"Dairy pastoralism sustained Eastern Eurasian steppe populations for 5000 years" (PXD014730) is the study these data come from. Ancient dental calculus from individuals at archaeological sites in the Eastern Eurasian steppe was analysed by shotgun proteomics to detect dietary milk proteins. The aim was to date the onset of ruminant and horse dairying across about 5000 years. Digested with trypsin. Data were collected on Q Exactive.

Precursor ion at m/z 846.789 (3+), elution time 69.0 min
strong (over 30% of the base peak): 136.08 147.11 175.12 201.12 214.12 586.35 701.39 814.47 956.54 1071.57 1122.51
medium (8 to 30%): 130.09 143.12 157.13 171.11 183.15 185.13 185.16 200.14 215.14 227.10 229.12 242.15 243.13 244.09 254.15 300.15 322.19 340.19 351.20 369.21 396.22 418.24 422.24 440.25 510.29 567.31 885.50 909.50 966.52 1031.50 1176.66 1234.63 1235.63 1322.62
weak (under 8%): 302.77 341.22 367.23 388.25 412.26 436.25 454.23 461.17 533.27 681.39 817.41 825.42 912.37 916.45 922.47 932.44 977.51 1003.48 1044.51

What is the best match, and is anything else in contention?
AKAPELAVEGPIQYDAAIDPTVAAK (99%)

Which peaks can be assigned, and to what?
ion	m/z
y1	147.11
y4	388.25
y6	586.35
y7	701.39
y8	814.47
y9	885.50
y10	956.54
y11	1071.57
y12	1234.63
b2	200.14
b7	681.39
b9	909.50
b10	966.52
b12	1176.66
y1-NH3	130.09
y2-NH3	201.12
b3-NH3	254.15
AV-CO internal	143.12
LA-CO internal	157.13
AV internal	171.11
LA internal	185.13
EL-CO internal	215.14
PE internal	227.10
VE internal	229.12
IQ internal	242.15
EL internal	243.13
AVE internal	300.15
PEL internal	340.19
PTVA internal	369.21
GPIQ internal	396.22
PTVAA internal	440.25
PELAV internal	510.29
imm. Y	136.08
y12 isotope	1235.63

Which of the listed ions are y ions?
y1, y4, y6, y7, y8, y9, y10, y11 and y12.

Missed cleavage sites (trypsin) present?
The peptide has 1, after K2.

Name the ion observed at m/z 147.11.
The peak at m/z 147.11 belongs to y1, i.e. the last residue (K), charge 1+.

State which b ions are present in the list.
b2, b7, b9, b10 and b12.